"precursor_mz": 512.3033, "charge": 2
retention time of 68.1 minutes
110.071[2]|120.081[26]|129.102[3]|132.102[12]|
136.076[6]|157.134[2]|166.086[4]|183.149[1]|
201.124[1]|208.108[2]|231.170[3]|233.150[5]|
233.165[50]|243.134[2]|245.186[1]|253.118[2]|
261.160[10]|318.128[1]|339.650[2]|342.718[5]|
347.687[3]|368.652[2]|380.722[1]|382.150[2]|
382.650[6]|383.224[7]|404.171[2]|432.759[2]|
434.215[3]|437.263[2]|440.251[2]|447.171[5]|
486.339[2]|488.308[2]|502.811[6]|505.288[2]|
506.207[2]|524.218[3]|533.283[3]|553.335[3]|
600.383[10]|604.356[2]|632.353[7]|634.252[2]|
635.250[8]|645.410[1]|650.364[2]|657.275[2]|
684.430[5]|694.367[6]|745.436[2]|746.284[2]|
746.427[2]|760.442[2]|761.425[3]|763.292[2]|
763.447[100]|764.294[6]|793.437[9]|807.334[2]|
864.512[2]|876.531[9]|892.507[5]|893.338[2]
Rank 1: FIYNRVVL
Certainty: 99%
PTMs: none; Calculated monoisotopic mass: 1022.5913 Da; Backbone bonds with an ion: 7 of 7; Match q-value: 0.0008; Protein match: Coatomer subunit gamma-1 (COPG1, Q9Y678); Measured neutral mass: 1022.592 Da; Residues the ladder does not order: none
Fragment matches:
y6 763.447
a2 233.165
immonium F 120.081
y1 132.102
y5 600.383
b2 261.160
y7 876.531
b6 793.437
immonium Y 136.076
b5 694.367
b7 892.507
int. YNR 434.215
int. YNRV 533.283
b5^2+ 347.687
y2 231.170
a7 864.512
y4 486.339
y6-NH3 746.427

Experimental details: Sample source (organism): Homo sapiens. Recorded for this sample: extract: HLA-I bound peptides (immunoprecipitation). Protease treatment was omitted before the peptides were measured. The mass spectrometer used was Orbitrap Fusion Lumos, with HCD as the fragmentation method.